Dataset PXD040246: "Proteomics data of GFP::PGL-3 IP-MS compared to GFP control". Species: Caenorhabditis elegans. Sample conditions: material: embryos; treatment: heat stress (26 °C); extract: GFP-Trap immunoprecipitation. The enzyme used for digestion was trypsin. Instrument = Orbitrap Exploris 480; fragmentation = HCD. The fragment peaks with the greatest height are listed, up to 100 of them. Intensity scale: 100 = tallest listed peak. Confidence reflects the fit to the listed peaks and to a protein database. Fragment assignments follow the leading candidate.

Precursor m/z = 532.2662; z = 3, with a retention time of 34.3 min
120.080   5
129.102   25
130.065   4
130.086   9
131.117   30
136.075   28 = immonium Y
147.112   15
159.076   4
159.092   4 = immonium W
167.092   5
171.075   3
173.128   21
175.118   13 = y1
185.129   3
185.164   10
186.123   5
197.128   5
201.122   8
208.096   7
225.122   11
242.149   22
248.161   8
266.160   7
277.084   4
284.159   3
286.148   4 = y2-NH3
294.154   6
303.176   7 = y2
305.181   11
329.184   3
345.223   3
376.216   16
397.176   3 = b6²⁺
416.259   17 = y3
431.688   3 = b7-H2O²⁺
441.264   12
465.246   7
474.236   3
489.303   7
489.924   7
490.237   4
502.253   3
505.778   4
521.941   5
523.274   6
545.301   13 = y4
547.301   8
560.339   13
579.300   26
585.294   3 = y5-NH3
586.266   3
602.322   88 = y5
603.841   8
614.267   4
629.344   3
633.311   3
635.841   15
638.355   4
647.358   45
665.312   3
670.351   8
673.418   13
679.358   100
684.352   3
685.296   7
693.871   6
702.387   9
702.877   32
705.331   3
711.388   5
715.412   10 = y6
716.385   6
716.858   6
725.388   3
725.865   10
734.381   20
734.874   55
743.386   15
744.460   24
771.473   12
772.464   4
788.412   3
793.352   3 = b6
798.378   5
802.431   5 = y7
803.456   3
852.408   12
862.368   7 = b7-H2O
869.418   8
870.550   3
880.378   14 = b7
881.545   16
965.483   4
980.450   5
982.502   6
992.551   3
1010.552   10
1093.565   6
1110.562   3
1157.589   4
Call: YGKWEESIGEIQR [99%]
Chemical formula: C71H107N19O23 | Explained intensity: 20% | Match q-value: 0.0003 | Protein: Pre-mRNA-splicing factor Syf1/CRNKL1-like C-terminal HAT-repeats domain-containing protein (syf-3, A9D4S6) | Protein positions: 92-104 | Taxon: Caenorhabditis elegans | Stretches of unproven order: Y1-E6